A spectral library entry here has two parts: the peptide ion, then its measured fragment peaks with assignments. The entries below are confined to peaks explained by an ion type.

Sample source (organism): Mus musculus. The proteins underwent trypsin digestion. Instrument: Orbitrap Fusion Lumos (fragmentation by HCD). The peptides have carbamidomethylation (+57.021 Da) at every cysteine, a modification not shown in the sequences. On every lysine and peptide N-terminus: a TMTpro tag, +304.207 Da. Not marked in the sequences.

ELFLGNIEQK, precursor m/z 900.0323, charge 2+
305.215	34 <cleaved tag>
406.262	18 <a1>
434.257	100 <b1>
451.320	57 <y1>
519.346	11 <a2>
547.342	67 <b2>
562.351	11 <y2-NH3>
579.379	36 <y2>
666.415	19 <a3>
694.410	69 <b3>
708.422	35 <y3>
807.494	33 <b4>
821.506	15 <y4>
864.516	14 <b5>
935.550	10 <y5>
978.559	32 <b6>
992.571	31 <y6>
993.574	32 <y6 M+1>
1091.643	14 <b7>
1105.656	12 <y7>
1220.687	10 <b8>
Reliability: 99%

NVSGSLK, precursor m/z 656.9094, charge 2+
305.216	37 <cleaved tag>
419.258	99 <b1>
451.321	100 <y1>
490.331	31 <a2>
518.327	68 <b2>
605.365	32 <b3>
708.461	44 <y4>
749.416	56 <b5>
795.492	92 <y5>
862.496	51 <b6>
894.559	35 <y6>
Reliability: 95%

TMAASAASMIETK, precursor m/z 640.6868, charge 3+
104.053	22 <immonium M>
305.214	20 <cleaved tag>
451.321	100 <y1>
537.304	19 <b2>
552.368	81 <y2>
608.341	32 <b3>
663.402	20 <y3-H2O>
679.378	45 <b4>
681.412	74 <y3>
738.413	16 <a5>
748.400	46 <b5-H2O>
766.408	29 <b5>
794.496	33 <y4>
837.446	21 <b6>
908.482	18 <b7>
977.506	47 <b8-H2O>
995.512	19 <b8>
Reliability: 99%

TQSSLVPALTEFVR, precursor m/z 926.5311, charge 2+
120.081	12 <immonium F>
169.097	14 <internal PA>
175.119	33 <y1>
282.182	10 <internal PAL>
305.214	27 <cleaved tag>
383.229	12 <internal PALT>
406.262	25 <b1>
421.256	35 <y3>
534.323	19 <b2>
708.383	39 <b4>
821.470	52 <b5>
915.498	14 <y8-NH3>
917.523	10 <p-H2O++>
920.536	74 <b6>
932.520	100 <y8>
1031.589	21 <y9>
1144.677	17 <y10>
1231.706	25 <y11>
1318.735	30 <y12>
1446.796	23 <y13>
Reliability: 99%